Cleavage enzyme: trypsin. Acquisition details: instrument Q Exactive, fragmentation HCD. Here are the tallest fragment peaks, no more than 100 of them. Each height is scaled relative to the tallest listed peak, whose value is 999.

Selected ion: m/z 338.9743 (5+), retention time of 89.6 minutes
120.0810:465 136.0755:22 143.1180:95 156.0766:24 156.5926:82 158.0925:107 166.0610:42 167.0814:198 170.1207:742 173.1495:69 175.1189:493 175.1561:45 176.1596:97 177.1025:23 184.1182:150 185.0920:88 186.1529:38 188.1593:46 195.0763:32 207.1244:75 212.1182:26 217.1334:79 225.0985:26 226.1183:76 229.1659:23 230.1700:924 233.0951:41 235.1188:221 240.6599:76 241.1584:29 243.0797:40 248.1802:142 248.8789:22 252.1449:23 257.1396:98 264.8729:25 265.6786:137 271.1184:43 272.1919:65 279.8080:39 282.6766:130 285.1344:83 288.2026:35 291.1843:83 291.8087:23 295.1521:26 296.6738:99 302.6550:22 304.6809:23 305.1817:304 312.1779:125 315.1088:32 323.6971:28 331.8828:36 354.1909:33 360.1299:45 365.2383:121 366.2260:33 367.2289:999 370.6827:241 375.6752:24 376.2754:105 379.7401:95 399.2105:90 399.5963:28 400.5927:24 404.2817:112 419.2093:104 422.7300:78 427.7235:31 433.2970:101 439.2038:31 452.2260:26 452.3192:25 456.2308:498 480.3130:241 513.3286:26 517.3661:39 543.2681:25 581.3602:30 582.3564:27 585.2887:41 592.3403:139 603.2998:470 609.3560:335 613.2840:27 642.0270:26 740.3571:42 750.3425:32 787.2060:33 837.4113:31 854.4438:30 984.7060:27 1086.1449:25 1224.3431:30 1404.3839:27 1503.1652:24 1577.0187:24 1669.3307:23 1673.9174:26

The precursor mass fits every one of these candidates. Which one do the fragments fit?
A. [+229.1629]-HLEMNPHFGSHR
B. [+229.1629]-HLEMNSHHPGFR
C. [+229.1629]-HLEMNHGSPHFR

Best fit: A

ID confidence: 0.99
Matched peaks: 120.0810 is imm F, 156.5926 is y2^2, 158.0925 is y1-NH3, 175.1189 is y1, 184.1182 is b1^2, 207.1244 is int PH-CO, 225.0985 is int SH, 230.1700 is tag ion, 235.1188 is int PH, 240.6599 is b2^2, 257.1396 is int HF-CO, 279.8080 is y7^3, 285.1344 is int HF, 295.1521 is y2-NH3, 305.1817 is b3^2, 312.1779 is y2, 367.2289 is b1, 370.6827 is y6^2, 399.2105 is y3, 419.2093 is y7^2, 427.7235 is b5^2, 439.2038 is y4-NH3, 452.3192 is a2, 456.2308 is y4, 480.3130 is b2, 581.3602 is a3, 585.2887 is y5-H2O, 603.2998 is y5, 609.3560 is b3, 740.3571 is y6, 837.4113 is y7, 854.4438 is b5